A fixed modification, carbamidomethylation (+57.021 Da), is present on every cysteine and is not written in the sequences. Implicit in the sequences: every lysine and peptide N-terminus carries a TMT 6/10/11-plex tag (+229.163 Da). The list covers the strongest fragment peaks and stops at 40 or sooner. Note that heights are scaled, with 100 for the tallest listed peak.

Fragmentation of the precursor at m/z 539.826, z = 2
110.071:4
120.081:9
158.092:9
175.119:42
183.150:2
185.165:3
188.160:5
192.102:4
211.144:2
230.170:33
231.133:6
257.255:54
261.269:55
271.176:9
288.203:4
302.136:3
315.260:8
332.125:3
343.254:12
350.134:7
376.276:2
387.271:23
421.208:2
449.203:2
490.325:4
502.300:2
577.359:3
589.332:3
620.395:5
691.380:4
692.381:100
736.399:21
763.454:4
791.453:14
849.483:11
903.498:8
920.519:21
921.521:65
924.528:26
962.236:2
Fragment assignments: y1+ +R (175.119) | y2+ +L (288.203) | y3+ +V (387.271) | y4+ +D (502.300) | y5+ +S (589.332) | y6+ +F (736.399) | b1+ +L (343.254) | b2+ +F (490.325) | b3+ +S (577.359) | b4+ +D (692.381) | b5+ +V (791.453) | y1-NH3+ (158.092) | y2-NH3+ (271.176) | a1+ (315.260) | a5+ (763.454) | int. SDV (302.136) | int. FSD-H2O (332.125) | int. FSD (350.134) | int. FSDV (449.203) | imm(F) (120.081) | cleaved tag (230.170)
Likeliest peptide: LFSDVLR (confidence 99%)
Mods: only the fixed ones | Elemental formula: C47[13C]4H84N11[15N]O13 | Calculated mass: 1077.6385 Da | Explained intensity: 53% | Bonds covered: 6 of 6 | Precursor neutral mass: 1077.637 Da

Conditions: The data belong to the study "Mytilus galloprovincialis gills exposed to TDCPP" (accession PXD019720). Sample: Mytilus galloprovincialis. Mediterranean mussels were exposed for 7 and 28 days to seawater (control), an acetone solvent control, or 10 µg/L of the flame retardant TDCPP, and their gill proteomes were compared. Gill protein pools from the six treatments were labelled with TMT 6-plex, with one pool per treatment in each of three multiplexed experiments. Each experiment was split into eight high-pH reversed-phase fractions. Digestion protease: trypsin. The peptides were measured on LTQ Orbitrap Elite.